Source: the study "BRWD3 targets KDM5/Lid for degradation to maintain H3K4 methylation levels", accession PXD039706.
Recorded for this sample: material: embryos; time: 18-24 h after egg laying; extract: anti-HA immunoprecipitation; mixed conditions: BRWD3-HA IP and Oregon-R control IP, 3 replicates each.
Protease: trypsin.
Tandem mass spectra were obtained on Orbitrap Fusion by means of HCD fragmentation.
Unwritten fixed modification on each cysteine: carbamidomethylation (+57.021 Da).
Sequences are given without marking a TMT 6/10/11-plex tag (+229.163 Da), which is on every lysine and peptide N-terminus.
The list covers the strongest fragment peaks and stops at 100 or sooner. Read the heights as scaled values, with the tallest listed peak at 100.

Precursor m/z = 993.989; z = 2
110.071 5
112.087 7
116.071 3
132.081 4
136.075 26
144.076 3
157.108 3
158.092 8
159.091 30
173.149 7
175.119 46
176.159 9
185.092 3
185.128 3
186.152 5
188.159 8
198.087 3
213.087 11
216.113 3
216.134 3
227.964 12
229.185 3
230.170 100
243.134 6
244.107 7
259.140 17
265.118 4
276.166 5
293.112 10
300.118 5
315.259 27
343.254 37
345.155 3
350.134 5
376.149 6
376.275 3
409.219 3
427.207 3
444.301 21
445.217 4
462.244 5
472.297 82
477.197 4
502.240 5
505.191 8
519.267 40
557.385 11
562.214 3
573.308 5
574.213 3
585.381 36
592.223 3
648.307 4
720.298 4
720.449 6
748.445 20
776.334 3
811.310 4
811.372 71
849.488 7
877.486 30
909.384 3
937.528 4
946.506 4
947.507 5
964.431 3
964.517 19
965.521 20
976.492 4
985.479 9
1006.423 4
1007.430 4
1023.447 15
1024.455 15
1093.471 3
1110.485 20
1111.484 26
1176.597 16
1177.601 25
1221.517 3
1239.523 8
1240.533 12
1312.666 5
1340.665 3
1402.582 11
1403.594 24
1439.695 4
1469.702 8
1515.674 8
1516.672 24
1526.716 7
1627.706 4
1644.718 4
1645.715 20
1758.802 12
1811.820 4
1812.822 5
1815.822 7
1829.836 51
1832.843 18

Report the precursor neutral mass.
1985.963 Da; that is (m/z − 1.00728) times 2.

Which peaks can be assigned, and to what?
mz,ion
112.09,imm. R-NH3
136.08,imm. Y
157.11,y1-H2O
158.09,y1-NH3
159.09,imm. W
175.12,y1
185.09,int SP
213.09,int PD
216.11,int GW-CO
230.17,whole tag
243.13,int EL
244.11,int GW
259.14,y2-NH3
265.12,int YE-CO
276.17,y2
293.11,int YE
300.12,int SPD
315.26,a1
343.25,b1
345.16,int GWT
350.13,int YEG
376.15,int PDY
444.30,a2
445.22,y3-NH3
462.24,y3
472.30,b2
477.20,int YESP
502.24,y4-NH3
505.19,int PDYE
519.27,y4
557.39,a3
562.21,int PDYEG
585.38,b3
648.31,y5
720.45,a4
748.45,b4
811.37,y6
849.49,a5
877.49,b5
946.51,b6-H2O
964.52,b6
965.52,b6 isotope
985.48,p-NH3²⁺
1006.42,y8-NH3
1007.43,y8-NH3 isotope
1023.45,y8
1024.46,y8 isotope
1110.49,y9
1111.48,y9 isotope
1176.60,b8
1221.52,y10-H2O
1239.52,y10
1402.58,y11
1515.67,y12
1644.72,y13

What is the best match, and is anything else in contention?
LELYESPDYEGWTR [0.99]

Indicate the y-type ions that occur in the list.
y1, y2, y3, y4, y5, y6, y8, y9, y10, y11, y12 and y13.

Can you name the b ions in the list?
b1, b2, b3, b4, b5, b6 and b8.